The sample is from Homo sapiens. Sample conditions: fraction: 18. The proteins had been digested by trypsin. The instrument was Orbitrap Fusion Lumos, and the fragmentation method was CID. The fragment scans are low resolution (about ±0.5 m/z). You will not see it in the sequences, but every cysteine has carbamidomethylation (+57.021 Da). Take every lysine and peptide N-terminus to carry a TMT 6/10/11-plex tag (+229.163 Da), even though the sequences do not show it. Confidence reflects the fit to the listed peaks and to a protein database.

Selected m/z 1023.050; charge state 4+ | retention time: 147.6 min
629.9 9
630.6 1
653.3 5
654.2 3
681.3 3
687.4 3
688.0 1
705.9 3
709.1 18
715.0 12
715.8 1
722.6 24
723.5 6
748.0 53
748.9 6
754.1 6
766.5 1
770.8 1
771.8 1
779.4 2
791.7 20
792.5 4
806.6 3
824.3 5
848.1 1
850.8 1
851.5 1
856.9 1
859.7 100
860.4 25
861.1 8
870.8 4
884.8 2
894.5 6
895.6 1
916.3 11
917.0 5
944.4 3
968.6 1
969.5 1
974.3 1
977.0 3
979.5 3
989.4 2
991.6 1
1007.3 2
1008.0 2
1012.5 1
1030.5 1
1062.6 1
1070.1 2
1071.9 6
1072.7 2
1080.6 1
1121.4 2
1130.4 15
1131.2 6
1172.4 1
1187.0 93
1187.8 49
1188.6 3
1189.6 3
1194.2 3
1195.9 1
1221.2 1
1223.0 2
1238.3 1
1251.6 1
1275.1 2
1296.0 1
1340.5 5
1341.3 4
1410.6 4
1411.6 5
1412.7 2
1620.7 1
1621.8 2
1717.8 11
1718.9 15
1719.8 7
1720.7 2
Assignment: M[Oxidation]PIEIEQKPAQFATTVLPPIPANSFQLESDFR, confident
PTMs: oxidation on M1
Explained intensity: 48%
Cleavages seen: 9 of 31
Protein: RNA polymerase II-associated protein 3 (RPAP3, Q9H6T3)
Location: 526-557
Residues whose order the peaks leave open: M1-K8, P9-A10, F12-A13, T14-V16, P18-I20, P21-F25, Q26-L27, E28-R32
Fragment matches:
653.3 → y5
705.9 → y12(2+)
722.6 → b8(2+)
806.6 → b10(2+)
859.7 → y15(2+)
870.8 → b11(2+)
894.5 → y7
895.6 → y7 13C
916.3 → y16(2+)
979.5 → b13(2+)
1130.4 → b16(2+)
1187.0 → b17(2+)
1340.5 → b20(2+)
1410.6 → y12
1717.8 → y15
1718.9 → b27(2+)